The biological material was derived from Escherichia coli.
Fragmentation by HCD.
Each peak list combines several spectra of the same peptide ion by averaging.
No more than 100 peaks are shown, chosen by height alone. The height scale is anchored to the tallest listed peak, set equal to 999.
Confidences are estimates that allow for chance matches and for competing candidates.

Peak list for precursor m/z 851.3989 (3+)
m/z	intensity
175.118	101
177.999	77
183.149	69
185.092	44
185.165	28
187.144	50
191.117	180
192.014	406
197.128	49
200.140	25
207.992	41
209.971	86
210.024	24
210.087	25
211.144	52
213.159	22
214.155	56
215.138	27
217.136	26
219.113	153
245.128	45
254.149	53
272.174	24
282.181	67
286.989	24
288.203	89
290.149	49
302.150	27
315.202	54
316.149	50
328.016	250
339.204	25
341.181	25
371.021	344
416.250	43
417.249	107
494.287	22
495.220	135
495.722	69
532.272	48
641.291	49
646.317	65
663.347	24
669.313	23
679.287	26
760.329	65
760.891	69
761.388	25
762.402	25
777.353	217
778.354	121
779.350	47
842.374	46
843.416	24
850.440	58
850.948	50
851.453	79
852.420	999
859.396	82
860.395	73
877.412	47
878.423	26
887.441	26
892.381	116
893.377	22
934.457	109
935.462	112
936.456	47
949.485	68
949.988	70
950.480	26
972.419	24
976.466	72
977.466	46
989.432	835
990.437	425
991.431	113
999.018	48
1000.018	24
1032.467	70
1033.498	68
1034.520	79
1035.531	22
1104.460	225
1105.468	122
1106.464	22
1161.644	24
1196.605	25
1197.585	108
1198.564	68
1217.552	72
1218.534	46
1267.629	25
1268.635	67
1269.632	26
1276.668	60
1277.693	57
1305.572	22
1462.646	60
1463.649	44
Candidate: AFASDN[Deamidated]ATVVIGTSLDPDMNDELR [99%]
Modifications: deamidation on N6
Molecular formula: C107H170N28O42S
Monoisotopic mass: 2551.1748 Da
Matched intensity: 41%
Protein match: Cell division protein FtsZ (ftsZ, P0A9A6)
Location: 284-307
Order taken from the database: A1-F2, S4-T8, V9-I11, G12-S14
Peak identities: {"989.432": "y8", "990.437": "y8 iso1", "1104.460": "y9", "777.353": "y6", "191.117": "a2", "219.113": "b2", "495.220": "y8 2+", "1105.468": "y9 iso1", "778.354": "y6 iso1", "892.381": "y7", "991.431": "y8 iso2", "417.249": "y3", "175.118": "y1", "288.203": "y2", "1217.552": "y10", "495.722": "y8 2+ iso1", "760.329": "y6-NH3", "646.317": "y5", "1462.646": "y13", "316.149": "internal-SLD", "290.149": "b3", "532.272": "y4", "779.350": "y6 iso2", "1463.649": "y13 iso1", "887.441": "y16 2+", "893.377": "y7 iso1", "1106.464": "y9 iso2"}